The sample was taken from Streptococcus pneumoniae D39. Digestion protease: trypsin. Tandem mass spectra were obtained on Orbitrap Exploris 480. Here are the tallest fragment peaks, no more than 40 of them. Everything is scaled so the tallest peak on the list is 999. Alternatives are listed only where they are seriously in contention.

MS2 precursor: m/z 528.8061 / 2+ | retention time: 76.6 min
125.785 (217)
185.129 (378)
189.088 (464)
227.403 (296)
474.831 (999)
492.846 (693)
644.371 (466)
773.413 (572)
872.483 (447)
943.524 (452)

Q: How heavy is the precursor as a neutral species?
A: (m/z − 1.00728) × 2 = 1055.598 Da.

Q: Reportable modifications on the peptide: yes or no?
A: No, none to report.

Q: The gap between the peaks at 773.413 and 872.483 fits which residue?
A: The spacing comes out at 99.070. That corresponds to valine (V), residue mass 99.068.

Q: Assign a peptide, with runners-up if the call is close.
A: IAVEVEQLR (confidence 99%)

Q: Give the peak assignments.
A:
m/z 185.13: b2
m/z 644.37: y5
m/z 773.41: y6
m/z 872.48: y7
m/z 943.52: y8

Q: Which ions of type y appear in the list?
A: y5, y6, y7 and y8.

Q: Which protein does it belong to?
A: Peptide methionine sulfoxide reductase MsrA/MsrB 1 (msrAB1, P0A3Q9), residues 121 to 129.